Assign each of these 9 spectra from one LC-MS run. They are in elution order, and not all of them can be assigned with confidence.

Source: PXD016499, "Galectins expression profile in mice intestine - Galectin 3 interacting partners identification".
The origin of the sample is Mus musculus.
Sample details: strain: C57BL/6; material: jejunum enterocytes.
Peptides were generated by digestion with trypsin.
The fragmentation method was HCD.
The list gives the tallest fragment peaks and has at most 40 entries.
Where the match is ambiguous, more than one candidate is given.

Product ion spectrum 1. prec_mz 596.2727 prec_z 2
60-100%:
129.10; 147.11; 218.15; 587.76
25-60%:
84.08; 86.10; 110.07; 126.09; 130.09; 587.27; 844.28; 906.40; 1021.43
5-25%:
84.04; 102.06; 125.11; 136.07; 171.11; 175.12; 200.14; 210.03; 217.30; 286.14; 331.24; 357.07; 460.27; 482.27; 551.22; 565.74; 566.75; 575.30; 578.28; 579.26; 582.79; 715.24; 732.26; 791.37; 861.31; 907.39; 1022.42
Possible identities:
#1 (+42.01)-KDDTDDEIAK (90%)
Elemental formula: C48H78N12O23 | Error: +0.5 ppm | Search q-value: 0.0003 | Source protein: Calnexin (Canx, P35564) | Order not fixed by the main ion series: D3-D6
Identified fragments: {"84.04": "immonium E-H2O", "84.08": "immonium K-NH3", "86.10": "immonium L/I", "102.06": "immonium E", "129.10": "y1-H2O", "130.09": "y1-NH3", "147.11": "y1", "171.11": "b1", "200.14": "y2-H2O", "218.15": "y2", "286.14": "b2", "331.24": "y3", "460.27": "y4", "587.27": "p-H2O++", "587.76": "p-NH3++", "715.24": "b6-NH3", "732.26": "b6", "844.28": "b7-NH3", "861.31": "b7", "906.40": "y8", "1021.43": "y9"}

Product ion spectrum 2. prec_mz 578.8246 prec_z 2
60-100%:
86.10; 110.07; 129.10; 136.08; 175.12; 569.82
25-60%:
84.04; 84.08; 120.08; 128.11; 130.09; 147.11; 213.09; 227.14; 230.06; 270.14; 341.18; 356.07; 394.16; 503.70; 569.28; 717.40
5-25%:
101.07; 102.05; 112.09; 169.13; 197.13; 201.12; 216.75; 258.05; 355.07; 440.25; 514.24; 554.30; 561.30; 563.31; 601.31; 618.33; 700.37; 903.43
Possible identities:
#1 (+42.01)-INAVVETGRR (85%)
#2 none of these (15%)
Elemental formula: C48H85N17O16 | Error: -1.2 ppm | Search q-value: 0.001 | Source protein: Spectrin beta chain, non-erythrocytic 1 (Sptbn1, Q62261) | Order not fixed by the main ion series: I1-N2, E6-R9
Identified fragments: {"84.04": "immonium E-H2O", "86.10": "immonium L/I", "102.05": "immonium E", "112.09": "immonium R-NH3", "128.11": "a1", "175.12": "y1", "270.14": "b2", "341.18": "b3", "440.25": "b4", "569.82": "p-H2O++", "601.31": "y5-NH3", "618.33": "y5", "700.37": "y6-NH3", "717.40": "y6"}

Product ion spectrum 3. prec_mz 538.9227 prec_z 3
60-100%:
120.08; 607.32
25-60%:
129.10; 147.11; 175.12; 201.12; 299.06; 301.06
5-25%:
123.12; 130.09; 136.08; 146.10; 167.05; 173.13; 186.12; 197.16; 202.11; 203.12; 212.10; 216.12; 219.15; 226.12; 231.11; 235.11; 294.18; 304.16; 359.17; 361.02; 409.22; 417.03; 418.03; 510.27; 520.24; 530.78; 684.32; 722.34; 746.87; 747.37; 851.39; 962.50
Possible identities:
#1 (+26.02)-FGQYNKEDPTSFR (90%)
Error: -0.7 ppm | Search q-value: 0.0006 | Source protein: Protein transport protein Sec23B (Sec23b, Q9D662) | Order not fixed by the main ion series: F1-G2, Y4-K6, S11-F12
Identified fragments: {"120.08": "immonium F", "136.08": "immonium Y", "146.10": "a1", "175.12": "y1", "203.12": "a2", "231.11": "b2", "235.11": "SF internal", "304.16": "y5++", "359.17": "b3", "409.22": "y3", "510.27": "y4", "607.32": "y5", "684.32": "y11-NH3++", "722.34": "y6", "851.39": "y7"}

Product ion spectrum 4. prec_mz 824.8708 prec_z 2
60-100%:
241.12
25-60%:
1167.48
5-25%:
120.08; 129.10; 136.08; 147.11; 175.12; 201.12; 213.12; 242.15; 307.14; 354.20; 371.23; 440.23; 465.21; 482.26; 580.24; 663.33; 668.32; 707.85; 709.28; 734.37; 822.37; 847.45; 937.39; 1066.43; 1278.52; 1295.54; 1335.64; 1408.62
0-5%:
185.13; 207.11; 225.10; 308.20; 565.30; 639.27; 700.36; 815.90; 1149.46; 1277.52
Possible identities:
#1 (+26.02)-VDIQTEDLEDGTC(+57.02)K (85%)
#2 none of these (15%)
Error: -1.7 ppm | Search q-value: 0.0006 | Source protein: Filamin-B (Flnb, Q80X90) | Order not fixed by the main ion series: V1-D2, G11-T12
Identified fragments: {"129.10": "y1-H2O", "147.11": "y1", "213.12": "a2", "241.12": "b2", "242.15": "IQ internal", "307.14": "y2", "354.20": "b3", "465.21": "y4", "482.26": "b4", "565.30": "b5-H2O", "580.24": "y5", "639.27": "y11-H2O++", "709.28": "y6", "822.37": "y7", "937.39": "y8", "1066.43": "y9", "1149.46": "y10-H2O", "1167.48": "y10", "1277.52": "y11-H2O", "1278.52": "y11-NH3", "1295.54": "y11", "1408.62": "y12"}

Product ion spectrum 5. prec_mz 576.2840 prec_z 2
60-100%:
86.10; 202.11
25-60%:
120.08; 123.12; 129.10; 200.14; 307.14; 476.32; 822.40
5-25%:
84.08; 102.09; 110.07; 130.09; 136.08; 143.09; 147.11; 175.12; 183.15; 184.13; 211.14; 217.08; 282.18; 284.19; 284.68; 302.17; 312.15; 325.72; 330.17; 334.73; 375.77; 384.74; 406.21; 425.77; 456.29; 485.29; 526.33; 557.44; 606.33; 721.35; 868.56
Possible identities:
#1 (+27.99)-STLTDSLVC(+57.02)K (65%)
#2 S(+27.99)TLTDSLVC(+57.02)K (20%)
#3 none of these (15%)
Too few site-determining ions to place the modification firmly.
Source protein: Elongation factor 2 (Eef2, P58252)
Identified fragments under the best match: {"84.08": "immonium K-NH3", "86.10": "immonium L/I", "129.10": "y1-H2O", "130.09": "y1-NH3", "147.11": "y1", "217.08": "b2", "302.17": "a3", "307.14": "y2", "312.15": "b3-H2O", "330.17": "b3", "406.21": "y3", "606.33": "y5", "721.35": "y6", "822.40": "y7"}

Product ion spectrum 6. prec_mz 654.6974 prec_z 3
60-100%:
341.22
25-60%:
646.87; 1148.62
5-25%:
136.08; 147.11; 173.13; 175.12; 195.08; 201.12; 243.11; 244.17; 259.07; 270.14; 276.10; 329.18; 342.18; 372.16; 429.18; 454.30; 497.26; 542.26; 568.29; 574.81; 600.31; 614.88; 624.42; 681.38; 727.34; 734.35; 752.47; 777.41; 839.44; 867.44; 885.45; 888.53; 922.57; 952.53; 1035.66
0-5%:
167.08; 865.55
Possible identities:
#1 ISSVQSIVPALE(+57.02)IANAHR (40%)
#2 none of these (60%)
Identified fragments: {"173.13": "a2", "175.12": "y1", "201.12": "b2", "270.14": "b3-H2O", "329.18": "QSI internal", "497.26": "y4", "568.29": "y5", "574.81": "y10++", "681.38": "y6", "867.44": "y7", "1148.62": "y10"}

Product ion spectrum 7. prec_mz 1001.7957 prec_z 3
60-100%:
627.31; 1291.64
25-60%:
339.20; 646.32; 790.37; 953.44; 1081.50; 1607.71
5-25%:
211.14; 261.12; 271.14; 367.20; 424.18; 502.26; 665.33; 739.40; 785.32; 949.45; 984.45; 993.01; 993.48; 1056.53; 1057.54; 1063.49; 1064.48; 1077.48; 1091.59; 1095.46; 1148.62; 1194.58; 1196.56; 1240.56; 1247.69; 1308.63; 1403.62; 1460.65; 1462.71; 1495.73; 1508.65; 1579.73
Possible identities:
#1 VGNIEYFGM(+57.02)GGYYGFPLQYYPYYGK (20%)
#2 VGNIE(+57.02)YFGMGGYYGFPLQYYPYYGK (10%)
#3 none of these (70%)
Too few site-determining ions to place the modification firmly.
Identified fragments under the best match: {"211.14": "PL internal", "261.12": "YP internal", "271.14": "b3", "339.20": "PLQ internal", "367.20": "y3", "424.18": "YYP internal", "502.26": "PLQY internal", "627.31": "y5", "646.32": "y10++", "665.33": "PLQYY internal", "790.37": "y6", "953.44": "y7", "1064.48": "y8-NH3", "1081.50": "y8", "1194.58": "y9", "1291.64": "y10", "1495.73": "y12", "1508.65": "b13"}

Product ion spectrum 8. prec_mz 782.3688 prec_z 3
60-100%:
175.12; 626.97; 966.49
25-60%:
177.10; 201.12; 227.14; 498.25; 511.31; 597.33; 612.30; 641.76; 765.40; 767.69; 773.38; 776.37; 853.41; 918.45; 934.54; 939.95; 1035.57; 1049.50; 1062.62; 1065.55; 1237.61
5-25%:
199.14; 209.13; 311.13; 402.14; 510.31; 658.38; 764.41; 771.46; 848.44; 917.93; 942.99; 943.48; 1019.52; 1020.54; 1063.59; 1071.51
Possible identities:
#1 GFFDPNTHENLTYLQLLER + a calcium ion in place of two protons (+37.947 Da) (site open) (40%)
#2 none of these (60%)
Identified fragments: {"175.12": "y1", "177.10": "a2", "209.13": "y3++", "658.38": "y5", "771.46": "y6", "776.37": "p-H2O+++", "934.54": "y7", "939.95": "y15++", "1035.57": "y8"}

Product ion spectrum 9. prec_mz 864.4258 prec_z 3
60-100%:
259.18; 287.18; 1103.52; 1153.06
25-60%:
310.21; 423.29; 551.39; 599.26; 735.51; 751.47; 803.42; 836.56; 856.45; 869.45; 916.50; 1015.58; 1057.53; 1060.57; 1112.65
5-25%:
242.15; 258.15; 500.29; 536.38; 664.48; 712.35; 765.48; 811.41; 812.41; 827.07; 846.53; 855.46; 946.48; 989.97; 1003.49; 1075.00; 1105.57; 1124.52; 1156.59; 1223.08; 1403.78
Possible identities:
#1 (+26.02)-IFVGGIKEDTEEYNLRDYFEK (35%)
#2 none of these (65%)
Identified fragments: {"258.15": "y2-H2O", "259.18": "a2", "287.18": "b2", "500.29": "b5", "811.41": "b14++", "989.97": "y15++", "1003.49": "b17++", "1075.00": "y17++", "1103.52": "y18++", "1153.06": "y19++", "1223.08": "b20++"}